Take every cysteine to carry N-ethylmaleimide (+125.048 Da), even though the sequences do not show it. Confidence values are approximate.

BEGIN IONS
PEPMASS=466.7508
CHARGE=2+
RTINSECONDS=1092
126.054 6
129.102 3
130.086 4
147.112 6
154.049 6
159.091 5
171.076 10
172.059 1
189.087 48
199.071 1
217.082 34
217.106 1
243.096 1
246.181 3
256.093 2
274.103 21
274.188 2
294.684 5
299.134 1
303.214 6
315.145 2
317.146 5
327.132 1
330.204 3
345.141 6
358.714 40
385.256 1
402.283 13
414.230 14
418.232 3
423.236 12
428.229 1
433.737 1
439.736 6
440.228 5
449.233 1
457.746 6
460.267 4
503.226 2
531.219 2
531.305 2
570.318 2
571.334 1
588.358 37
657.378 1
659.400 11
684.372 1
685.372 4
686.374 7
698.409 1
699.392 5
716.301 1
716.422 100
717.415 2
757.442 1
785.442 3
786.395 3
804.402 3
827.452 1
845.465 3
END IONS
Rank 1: SEGAWVRK (confidence 99%)
PTMs: none | Monoisotopic mass: 931.4876 Da | Precursor error: -0.6 ppm | Bond coverage: 7 of 7 | Source protein: BY PROTMAP: gi|472581792|gb|EMS19507.1| translation initiation factor eIF-4B [Rhodosporidium toruloides NP11] gi|647402528|emb|CDR48761.1| RHTO0S20e00826g1_1 [Rhodosporidium toruloides] (FGENESH: predicted gene_15.31, A0A0K3CMK3) | Location: 422-429 | Taxon: Rhodotorula toruloides | Observed mass: 931.487 Da | Order taken from the database: none
Assigned peaks: y1 147.112; y2 303.214; y3 402.283; y4 588.358; y4^2+ 294.684; y5 659.400; y5^2+ 330.204; y6 716.422; y6^2+ 358.714; y7 845.465; y7^2+ 423.236; b2 217.082; b3 274.103; b4 345.141; b5 531.219; b7 786.395; y1-H2O 129.102; y1-NH3 130.086; y3-NH3 385.256; y4-NH3 571.334; y6-NH3 699.392; y7-H2O 827.452; y7-H2O^2+ 414.230; b2-H2O 199.071; b3-H2O 256.093; b4-H2O 327.132; a2 189.087; a4 317.146; a5 503.226; prec-H2O^2+ 457.746; int. GAW 315.145; W immonium 159.091

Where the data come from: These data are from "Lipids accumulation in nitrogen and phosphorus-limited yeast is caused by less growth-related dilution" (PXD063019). The study's record names Yarrowia lipolytica and Rhodotorula toruloides. The study tests whether lipid accumulation in nitrogen- or phosphorus-limited oleaginous yeasts comes from higher lipid biosynthetic flux or from less dilution by growth, using 13C-glucose tracing and quantitative proteomics in Rhodotorula toruloides and Yarrowia lipolytica. These runs are label-free, absolute-quantification proteomics of R. toruloides lysate spiked with the UPS2 standard and fractionated by reverse-phase HPLC. Experimental condition: strain: IFO0880; material: cells; method: label-free data-dependent acquisition, Orbitrap Fusion Lumos. enzyme=trypsin. Fragmentation was done with HCD.